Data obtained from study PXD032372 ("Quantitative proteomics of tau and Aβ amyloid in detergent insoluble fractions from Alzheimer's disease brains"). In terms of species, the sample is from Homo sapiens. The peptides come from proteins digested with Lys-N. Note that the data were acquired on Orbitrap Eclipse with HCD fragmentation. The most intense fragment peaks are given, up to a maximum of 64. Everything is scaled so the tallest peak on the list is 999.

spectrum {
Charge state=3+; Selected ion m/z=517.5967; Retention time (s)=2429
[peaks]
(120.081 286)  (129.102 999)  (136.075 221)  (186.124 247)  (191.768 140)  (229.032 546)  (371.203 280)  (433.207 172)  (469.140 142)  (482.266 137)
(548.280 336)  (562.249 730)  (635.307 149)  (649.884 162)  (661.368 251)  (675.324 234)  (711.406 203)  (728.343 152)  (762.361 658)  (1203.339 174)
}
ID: KQQYLQSIEERE
Probability correct: 99%
Modified residues: none
Calculated monoisotopic mass: 1549.7736 Da
Bond coverage: 6 of 11
Protein: Succinate dehydrogenase [ubiquinone] iron-sulfur subunit, mitochondrial (SDHB, P21912)
Precursor neutral mass: 1549.768 Da
Order not shown by the fragments: K1-Y4, E10-E12
Peak assignments:
- b2-H2O^2, 120.081
- Y immonium, 136.075
- y3, 433.207
- b4, 548.280
- y4, 562.249
- b5, 661.368
- y5, 675.324
- y6, 762.361